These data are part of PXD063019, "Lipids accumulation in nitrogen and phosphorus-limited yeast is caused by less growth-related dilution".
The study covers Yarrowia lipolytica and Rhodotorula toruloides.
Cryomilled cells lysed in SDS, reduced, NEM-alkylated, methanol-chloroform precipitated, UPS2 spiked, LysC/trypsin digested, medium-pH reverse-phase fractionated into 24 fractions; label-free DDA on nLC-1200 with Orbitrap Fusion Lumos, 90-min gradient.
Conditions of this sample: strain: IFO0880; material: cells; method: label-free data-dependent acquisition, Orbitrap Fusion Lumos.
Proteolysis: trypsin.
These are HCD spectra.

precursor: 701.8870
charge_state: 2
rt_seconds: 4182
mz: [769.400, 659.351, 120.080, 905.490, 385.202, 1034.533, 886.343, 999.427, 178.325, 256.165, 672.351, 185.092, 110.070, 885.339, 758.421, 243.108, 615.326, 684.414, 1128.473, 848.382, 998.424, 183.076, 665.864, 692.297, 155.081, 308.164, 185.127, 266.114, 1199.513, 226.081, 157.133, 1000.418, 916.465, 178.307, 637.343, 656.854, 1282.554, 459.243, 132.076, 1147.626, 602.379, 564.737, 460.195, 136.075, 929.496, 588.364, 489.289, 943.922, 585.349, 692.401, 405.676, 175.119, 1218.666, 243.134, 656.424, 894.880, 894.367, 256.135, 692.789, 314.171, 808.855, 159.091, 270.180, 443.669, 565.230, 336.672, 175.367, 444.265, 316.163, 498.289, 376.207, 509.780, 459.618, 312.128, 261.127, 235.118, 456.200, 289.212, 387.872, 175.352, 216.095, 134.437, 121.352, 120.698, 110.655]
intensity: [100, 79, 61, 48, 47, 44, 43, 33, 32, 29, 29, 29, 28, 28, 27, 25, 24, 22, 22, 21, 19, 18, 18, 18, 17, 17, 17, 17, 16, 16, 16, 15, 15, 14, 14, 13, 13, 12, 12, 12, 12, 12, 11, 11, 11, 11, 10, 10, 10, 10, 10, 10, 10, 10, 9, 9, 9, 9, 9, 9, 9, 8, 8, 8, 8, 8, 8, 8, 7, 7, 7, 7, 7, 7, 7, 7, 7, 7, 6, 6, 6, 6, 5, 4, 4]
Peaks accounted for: y6+ 659.351; imm(F) 120.080; y8+ 905.490; y9+ 1034.533; b3+ 256.165; y7+ 758.421; b2+ 185.127; a2+ 157.133; y10+ 1147.626; y1+ 175.119; y11+ 1218.666; int(ALE) 314.171; b5+ 498.289
Best match: ALALEFVPNATTR - 0.99
Mods: none
Monoisotopic mass: 1401.7616 Da
Explained intensity: 25%
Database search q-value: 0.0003
Termini: one end was not made by the enzyme
Residues the ladder does not order: A1-L2, P8-T12